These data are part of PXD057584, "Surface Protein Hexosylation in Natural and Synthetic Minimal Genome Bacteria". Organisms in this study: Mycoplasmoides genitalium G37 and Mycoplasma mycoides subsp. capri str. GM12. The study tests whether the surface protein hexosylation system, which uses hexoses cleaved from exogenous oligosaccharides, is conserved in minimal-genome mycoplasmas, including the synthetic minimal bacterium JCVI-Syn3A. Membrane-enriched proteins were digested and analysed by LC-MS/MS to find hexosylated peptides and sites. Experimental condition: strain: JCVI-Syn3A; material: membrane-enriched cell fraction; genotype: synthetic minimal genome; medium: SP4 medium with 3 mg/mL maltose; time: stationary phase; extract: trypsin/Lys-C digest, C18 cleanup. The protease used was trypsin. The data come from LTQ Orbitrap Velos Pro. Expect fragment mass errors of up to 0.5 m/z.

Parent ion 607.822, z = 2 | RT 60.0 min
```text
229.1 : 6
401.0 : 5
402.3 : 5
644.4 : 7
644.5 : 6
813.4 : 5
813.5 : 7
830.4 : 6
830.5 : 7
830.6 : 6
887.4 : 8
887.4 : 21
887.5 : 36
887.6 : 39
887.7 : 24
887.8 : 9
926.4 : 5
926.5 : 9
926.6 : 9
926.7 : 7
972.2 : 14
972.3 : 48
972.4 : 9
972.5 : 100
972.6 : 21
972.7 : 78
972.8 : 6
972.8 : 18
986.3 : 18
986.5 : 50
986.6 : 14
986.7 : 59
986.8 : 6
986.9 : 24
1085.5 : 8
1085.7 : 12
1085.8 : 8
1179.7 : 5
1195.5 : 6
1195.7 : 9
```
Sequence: DIVGGEELINR
Certainty: fairly high
Chemical formula: C51H87N15O19
Theoretical neutral mass: 1213.6303 Da
Cleavages seen: 6 of 10
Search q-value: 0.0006
From protein: Large ribosomal subunit protein uL1 (rplA, Q6MRY7)
Position in protein: 92-102
Neutral mass: 1213.629 Da
Residues whose order the peaks leave open: D1-I2, G5-E6, E7-L8, N10-R11
Fragment assignments: 986.7 is y(9) | 887.6 is y(8) | 926.5 is b(9) | 830.5 is y(7) | 644.4 is y(5) | 229.1 is b(2) | 402.3 is y(3)